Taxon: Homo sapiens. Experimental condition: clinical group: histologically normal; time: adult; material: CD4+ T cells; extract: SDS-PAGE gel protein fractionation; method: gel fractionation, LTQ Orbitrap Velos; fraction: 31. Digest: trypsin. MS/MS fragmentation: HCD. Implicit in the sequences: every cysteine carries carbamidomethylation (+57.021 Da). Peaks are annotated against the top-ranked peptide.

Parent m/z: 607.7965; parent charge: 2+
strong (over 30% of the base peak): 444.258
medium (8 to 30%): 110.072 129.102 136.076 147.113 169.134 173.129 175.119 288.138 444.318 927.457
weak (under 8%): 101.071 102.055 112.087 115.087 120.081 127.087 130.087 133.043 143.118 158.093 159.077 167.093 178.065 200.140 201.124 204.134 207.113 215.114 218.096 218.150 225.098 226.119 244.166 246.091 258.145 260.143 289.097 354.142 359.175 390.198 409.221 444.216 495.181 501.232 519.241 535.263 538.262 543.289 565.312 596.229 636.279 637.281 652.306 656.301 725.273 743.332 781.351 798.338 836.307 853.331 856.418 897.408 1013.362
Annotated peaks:
E immonium 102.055
H immonium 110.072
a1 129.102
y1-NH3 130.087
y1 147.113
y2-H2O 258.145
a2 260.143
b2 288.138
int. SHE 354.142
b3 359.175
y3 390.198
int. ALSH 409.221
y4-H2O 501.232
y4 519.241
y5 656.301
y6 743.332
y7 856.418
y8 927.457
Likeliest peptide: (+43.01)-LMALSHENEK
Conf.: near certain
Theoretical neutral mass: 1213.5761 Da
Mass error: +1.9 ppm
Backbone bonds with an ion: 7 of 9
Taxon: Homo sapiens
Observed mass: 1213.578 Da